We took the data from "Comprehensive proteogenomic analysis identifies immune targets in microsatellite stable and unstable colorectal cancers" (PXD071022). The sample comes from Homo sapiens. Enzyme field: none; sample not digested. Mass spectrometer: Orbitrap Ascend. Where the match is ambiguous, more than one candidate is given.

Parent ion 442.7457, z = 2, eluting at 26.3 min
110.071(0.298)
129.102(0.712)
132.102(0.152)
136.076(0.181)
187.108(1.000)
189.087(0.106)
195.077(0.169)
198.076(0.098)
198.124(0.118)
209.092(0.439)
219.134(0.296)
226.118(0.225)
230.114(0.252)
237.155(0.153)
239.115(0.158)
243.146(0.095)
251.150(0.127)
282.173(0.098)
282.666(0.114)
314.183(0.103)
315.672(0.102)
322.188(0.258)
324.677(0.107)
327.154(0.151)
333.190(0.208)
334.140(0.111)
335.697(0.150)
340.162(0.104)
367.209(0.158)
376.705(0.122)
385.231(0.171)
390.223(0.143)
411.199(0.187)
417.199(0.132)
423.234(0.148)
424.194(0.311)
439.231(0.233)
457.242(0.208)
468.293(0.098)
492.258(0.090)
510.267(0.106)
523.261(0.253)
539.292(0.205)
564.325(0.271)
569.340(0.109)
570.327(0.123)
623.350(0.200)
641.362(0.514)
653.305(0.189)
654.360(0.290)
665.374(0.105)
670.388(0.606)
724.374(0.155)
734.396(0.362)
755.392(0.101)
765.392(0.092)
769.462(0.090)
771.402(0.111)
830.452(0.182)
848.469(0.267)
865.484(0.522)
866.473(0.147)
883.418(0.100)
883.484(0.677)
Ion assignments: a2 at 187.108, y6 at 670.388, imm H at 110.071, internal-VTTH at 439.231, internal-TTHA at 411.199, y7(2+) at 385.231, y1 at 132.102, y6(2+) at 335.697, b4 at 417.199, y5 at 569.340, internal-TTH at 340.162, y4 at 468.293, y7 at 769.462
Top candidate: DVTTHAKI 0.99
Chemical formula: C38H65N11O13
Neutral mass: 883.477 Da